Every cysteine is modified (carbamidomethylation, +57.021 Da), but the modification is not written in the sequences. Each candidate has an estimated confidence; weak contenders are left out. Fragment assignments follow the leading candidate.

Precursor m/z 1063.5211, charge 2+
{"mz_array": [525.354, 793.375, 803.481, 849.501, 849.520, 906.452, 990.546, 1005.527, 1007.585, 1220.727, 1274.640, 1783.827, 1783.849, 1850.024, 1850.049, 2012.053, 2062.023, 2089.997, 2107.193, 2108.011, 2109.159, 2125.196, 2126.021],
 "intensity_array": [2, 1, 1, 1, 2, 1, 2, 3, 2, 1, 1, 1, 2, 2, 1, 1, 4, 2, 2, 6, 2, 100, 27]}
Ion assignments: y12 1274.640
Peptide candidates:
1. QLVFSEM[Oxidation]GAYATHNVSNIK picked at isotope +1 [50%]
2. Q[Deamidated]LVFSEM[Oxidation]GAYATHNVSNIK [5%]
Observed mass: 2125.028 Da (M+1 peak)

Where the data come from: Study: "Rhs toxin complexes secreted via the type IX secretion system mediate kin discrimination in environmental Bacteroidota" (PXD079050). Taxonomy: Chryseobacterium nematophagum. Sample conditions: material: culture supernatant (secreted proteins); genotype: wild type; time: overnight culture; extract: TCA precipitation. The protease here was trypsin. Measured on timsTOF HT.